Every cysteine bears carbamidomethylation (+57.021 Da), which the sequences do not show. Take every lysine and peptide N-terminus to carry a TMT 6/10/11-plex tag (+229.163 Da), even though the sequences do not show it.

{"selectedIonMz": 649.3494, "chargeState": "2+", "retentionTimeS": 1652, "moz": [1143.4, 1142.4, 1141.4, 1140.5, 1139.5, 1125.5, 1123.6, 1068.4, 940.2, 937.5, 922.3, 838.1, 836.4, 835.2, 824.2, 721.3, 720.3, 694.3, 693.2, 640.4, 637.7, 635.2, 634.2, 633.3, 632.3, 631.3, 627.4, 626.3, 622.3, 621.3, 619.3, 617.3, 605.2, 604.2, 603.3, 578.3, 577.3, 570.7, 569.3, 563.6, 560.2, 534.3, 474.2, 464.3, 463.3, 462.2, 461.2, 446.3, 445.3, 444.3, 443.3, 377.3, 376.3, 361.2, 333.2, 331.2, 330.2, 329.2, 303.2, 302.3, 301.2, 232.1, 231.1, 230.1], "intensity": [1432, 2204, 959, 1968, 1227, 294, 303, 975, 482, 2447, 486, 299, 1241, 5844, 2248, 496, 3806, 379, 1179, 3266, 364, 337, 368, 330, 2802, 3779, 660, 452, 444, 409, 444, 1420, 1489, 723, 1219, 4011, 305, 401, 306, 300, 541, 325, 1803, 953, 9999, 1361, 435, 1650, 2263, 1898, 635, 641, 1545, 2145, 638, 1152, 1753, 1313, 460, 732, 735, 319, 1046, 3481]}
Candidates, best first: {"MIMDDSK": "confident"}
Modifications: only the fixed ones; Formula: C49[13C]8H98N10[15N]2O17S2; Theoretical neutral mass: 1296.6823 Da; Mass error: +1.5 ppm; Share of listed intensity explained: 52%; Source protein: Neuropilin-1 (NRP1, O14786); Location: 528-534; Organism: Homo sapiens; Measured neutral mass: 1296.684 Da
Fragment annotation: y1 = 376.3, y2 = 463.3, y3 = 578.3, y4 = 693.2, y5 = 824.2, y6 = 937.5, b1 = 361.2, b2 = 474.2, b3 = 605.2, b4 = 720.3, b5 = 835.2, b6 = 922.3, y2-H2O = 445.3, y3-H2O = 560.2, a1 = 333.2, a3 = 577.3, precursor-H2O++ = 640.4, y2 isotope = 464.3, y4 isotope = 694.3, b4 isotope = 721.3, b5 isotope = 836.4

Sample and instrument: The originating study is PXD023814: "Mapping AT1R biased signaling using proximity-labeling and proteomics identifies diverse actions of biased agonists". The analysed material came from Homo sapiens. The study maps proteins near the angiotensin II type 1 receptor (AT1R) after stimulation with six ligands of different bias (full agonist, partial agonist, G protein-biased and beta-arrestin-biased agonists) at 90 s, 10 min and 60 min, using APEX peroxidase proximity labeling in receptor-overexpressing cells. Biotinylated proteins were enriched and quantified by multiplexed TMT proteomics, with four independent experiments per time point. Recorded for this sample: material: cells (streptavidin-enriched proximity-labeled proteins); genotype: doxycycline-inducible AT1R-APEX overexpression; extract: biotin-streptavidin enrichment; method: TMT multiplexed labeling, Orbitrap. Digestion protease: trypsin. Fragmentation used: CID. Fragment tolerance: 0.5 m/z.